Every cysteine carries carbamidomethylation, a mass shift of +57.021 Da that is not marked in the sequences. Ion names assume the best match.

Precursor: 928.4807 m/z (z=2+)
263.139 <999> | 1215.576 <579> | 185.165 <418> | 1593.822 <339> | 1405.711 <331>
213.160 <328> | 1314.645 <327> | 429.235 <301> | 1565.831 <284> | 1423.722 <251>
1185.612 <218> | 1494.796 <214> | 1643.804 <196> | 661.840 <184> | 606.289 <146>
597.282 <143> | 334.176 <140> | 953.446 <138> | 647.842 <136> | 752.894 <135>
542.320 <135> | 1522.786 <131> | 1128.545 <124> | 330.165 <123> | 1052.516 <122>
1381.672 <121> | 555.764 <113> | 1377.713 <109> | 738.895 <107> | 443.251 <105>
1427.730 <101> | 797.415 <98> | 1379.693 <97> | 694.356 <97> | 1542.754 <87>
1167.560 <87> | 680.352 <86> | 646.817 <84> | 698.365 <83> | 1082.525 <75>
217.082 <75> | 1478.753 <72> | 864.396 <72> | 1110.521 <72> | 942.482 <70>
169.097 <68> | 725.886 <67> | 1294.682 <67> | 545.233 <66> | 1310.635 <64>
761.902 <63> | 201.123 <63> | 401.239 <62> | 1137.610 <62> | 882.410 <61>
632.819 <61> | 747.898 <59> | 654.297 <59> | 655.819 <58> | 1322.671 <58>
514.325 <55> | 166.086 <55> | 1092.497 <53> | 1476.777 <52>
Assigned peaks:
mz,ion
166.086,y1
263.139,y2
334.176,y3
942.482,y8
1128.545,y10
1215.576,y11
1314.645,y12
1427.730,y13
1542.754,y14
1643.804,y15
213.160,b2
429.235,b4
542.320,b5
1185.612,b11
1322.671,b12
661.840,b12++
1423.722,b13
1522.786,b14
761.902,b14++
1593.822,b15
797.415,b15++
1405.711,b13-H2O
752.894,b14-H2O++
185.165,a2
401.239,a4
514.325,a5
1294.682,a12
1494.796,a14
1565.831,a15
169.097,AP internal
201.123,VT internal
217.082,TD internal
330.165,TDL internal
Rank 1: LVTDLVSADRDHTVAPF - very high, 99%
Modifications: none
Chemical formula: C82H130N22O27
Calculated mass: 1854.9476 Da
Error: -0.4 ppm
Explained intensity: 71%
Backbone bonds with an ion: 13 of 16
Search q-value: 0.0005
Source protein: Pre-rRNA-processing protein pro-1 (pro-1, Q22006)
Position in protein: 166-182

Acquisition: Species: Caenorhabditis elegans. Sample details: strain: syp-4::ha(ie29); gfp::cosa-1(meIs8); genotype: HA-tagged SYP-4, GFP-tagged COSA-1; material: meiotic nuclei from germline; time: young adult (48 hours after L1); medium: peptone-enriched nematode growth medium with E. coli OP50; treatment: bait: anti-HA antibody (SYP-4::HA); extract: anti-HA immunoprecipitation, in-gel digestion. Proteolytic enzyme: chymotrypsin.